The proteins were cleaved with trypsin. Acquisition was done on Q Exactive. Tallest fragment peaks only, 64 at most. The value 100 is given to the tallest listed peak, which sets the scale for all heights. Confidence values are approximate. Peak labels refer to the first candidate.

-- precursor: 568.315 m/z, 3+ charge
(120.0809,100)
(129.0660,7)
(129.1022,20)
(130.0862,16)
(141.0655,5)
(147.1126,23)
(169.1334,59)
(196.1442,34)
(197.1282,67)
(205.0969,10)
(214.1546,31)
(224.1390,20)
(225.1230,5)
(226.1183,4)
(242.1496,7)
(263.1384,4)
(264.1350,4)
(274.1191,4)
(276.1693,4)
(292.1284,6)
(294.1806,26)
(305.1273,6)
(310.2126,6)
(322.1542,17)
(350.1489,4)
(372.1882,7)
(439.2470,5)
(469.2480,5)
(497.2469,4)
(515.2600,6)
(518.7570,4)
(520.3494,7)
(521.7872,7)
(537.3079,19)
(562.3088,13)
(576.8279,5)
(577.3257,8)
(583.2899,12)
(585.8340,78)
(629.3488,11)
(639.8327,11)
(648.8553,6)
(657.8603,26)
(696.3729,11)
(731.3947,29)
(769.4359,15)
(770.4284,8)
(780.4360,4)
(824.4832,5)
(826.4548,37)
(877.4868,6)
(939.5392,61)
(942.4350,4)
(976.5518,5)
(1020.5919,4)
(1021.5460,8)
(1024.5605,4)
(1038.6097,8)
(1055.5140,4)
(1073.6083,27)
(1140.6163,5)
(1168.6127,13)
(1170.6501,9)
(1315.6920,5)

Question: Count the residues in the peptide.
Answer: The peptide has 15 residues.

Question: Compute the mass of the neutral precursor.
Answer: That works out to 1701.923 Da: (m/z − 1.00728) × 3.

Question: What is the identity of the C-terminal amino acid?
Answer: K = lysine.

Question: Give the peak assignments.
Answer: y1 = 147.1126, y2 = 294.1806, y4 = 520.3494, y8 = 976.5518, y9 = 1073.6083, y9++ = 537.3079, y10 = 1170.6501, y10++ = 585.8340, y11++ = 629.3488, y12++ = 657.8603, y13++ = 731.3947, b2 = 242.1496, y1-H2O = 129.1022, y1-NH3 = 130.0862, y2-H2O = 276.1693, y10-H2O++ = 576.8279, y10-NH3++ = 577.3257, y12-H2O++ = 648.8553, b2-H2O = 224.1390, b2-NH3 = 225.1230, b3-NH3 = 372.1882, b5-H2O = 515.2600, b11-H2O++ = 583.2899, b12-H2O++ = 639.8327, b13-H2O++ = 696.3729, a2 = 214.1546, p-H2O+++ = 562.3088, internal FG = 205.0969, internal FGS-H2O = 274.1191, internal FGS = 292.1284, F immonium = 120.0809

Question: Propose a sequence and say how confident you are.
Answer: QLFGSPPGQRDLLFK
Estimated confidence: very strong, 99%

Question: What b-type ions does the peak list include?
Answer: b2.